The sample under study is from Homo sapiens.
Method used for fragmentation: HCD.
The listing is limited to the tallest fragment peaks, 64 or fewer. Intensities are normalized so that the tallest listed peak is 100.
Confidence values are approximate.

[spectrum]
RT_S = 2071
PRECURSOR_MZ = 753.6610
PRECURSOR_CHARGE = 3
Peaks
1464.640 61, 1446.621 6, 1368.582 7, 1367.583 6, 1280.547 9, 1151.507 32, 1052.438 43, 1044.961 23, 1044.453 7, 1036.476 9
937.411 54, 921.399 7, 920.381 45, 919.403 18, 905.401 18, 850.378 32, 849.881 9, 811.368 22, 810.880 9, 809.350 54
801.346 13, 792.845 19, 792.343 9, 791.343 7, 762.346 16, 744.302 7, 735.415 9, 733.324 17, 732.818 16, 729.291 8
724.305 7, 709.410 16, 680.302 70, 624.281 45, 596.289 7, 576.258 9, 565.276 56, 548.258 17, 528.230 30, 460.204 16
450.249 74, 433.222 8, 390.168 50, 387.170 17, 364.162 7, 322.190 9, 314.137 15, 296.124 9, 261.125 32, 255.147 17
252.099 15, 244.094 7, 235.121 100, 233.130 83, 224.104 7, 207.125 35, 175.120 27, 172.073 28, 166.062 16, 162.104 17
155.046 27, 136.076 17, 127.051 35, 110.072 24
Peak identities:
ion	m/z
y1	175.120
y2	322.190
y3	450.249
y4	565.276
y5	680.302
y6	809.350
y7	937.411
y8	1052.438
y9	1151.507
y9(2+)	576.258
y10	1280.547
y11	1367.583
y12	1464.640
y12(2+)	732.818
y13(2+)	801.346
y14(2+)	849.881
y17(2+)	1044.453
b2	172.073
y3-NH3	433.222
y4-NH3	548.258
y6-H2O	791.343
y7-H2O	919.403
y7-NH3	920.381
y7-H2O(2+)	460.204
y12-H2O	1446.621
y12-NH3(2+)	724.305
y13-H2O(2+)	792.343
y13-NH3(2+)	792.845
y15-H2O(2+)	905.401
b2-NH3	155.046
b3-NH3	252.099
internal-PH-CO	207.125
internal-PY-CO	233.130
internal-PH	235.121
internal-DQ	244.094
internal-PY	261.125
internal-PSE-H2O	296.124
internal-PSE	314.137
internal-EPH	364.162
internal-PYE	390.168
internal-PSEVD	528.230
internal-PYEPH	624.281
imm. H	110.072
imm. Y	136.076
y12(2+) 13C	733.324
y11 13C	1368.582
Possible peptides:
* GNPYEPHPSEVDQEDDQFR	almost certain
Modifications: none
Molecular formula: C96H135N27O37
Error: +4.4 ppm
Matched intensity: 82%
Backbone bonds with an ion: 15 of 18
Source protein: Calpain-8 (CAPN8, A6NHC0)
Position in protein: 520-538
Taxon: Homo sapiens